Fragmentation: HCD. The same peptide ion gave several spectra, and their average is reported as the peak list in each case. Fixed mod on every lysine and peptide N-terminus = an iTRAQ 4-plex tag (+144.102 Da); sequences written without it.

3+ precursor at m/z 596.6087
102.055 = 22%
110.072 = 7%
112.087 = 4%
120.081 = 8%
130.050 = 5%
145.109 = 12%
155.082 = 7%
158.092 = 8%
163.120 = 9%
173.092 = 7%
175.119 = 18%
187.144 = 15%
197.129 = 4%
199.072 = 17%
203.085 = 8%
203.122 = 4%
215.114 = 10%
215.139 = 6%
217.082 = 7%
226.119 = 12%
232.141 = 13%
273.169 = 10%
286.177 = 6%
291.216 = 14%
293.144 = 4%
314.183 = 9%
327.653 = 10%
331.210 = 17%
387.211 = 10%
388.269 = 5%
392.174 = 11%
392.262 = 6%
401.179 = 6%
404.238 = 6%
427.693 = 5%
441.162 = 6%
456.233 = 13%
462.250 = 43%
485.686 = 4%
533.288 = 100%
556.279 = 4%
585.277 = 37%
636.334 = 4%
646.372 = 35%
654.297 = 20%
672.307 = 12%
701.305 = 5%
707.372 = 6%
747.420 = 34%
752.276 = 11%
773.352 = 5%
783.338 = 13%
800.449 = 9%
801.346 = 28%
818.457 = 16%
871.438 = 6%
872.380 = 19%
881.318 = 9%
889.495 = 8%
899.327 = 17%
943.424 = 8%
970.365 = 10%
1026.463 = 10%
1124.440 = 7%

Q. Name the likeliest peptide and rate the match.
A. QGGS(+79.97)ESEAATLAMVGR 0.99

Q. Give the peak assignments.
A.
175.119: y1 +R
232.141: y2 +G
331.210: y3 +V
462.250: y4 +M
533.288: y5 +A
646.372: y6 +L
747.420: y7 +T
818.457: y8 +A
889.495: y9 +A
701.305: y13++
273.169: b1 +Q
387.211: b3 +GG
899.327: b7
970.365: b8 +A
158.092: y1-NH3
215.114: y2-NH3
314.183: y3-NH3
800.449: y8-H2O
456.233: b4-H3PO4
585.277: b5-H3PO4
672.307: b6-H3PO4
752.276: b6-H2O
801.346: b7-H3PO4
881.318: b7-H2O
872.380: b8-H3PO4
943.424: b9-H3PO4
1124.440: b10-H2O
155.082: int AT-H2O
173.092: int AT
187.144: int TL-CO
197.129: int TL-H2O
199.072: int ES-H2O
203.085: int AM
215.139: int TL
217.082: int ES
286.177: int ATL
102.055: imm. E
112.087: imm. R-NH3
145.109: tag ion

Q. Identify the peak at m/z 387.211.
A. m/z 387.211 is due to b3, that is, the first 3 residues (QGG), charge 1+.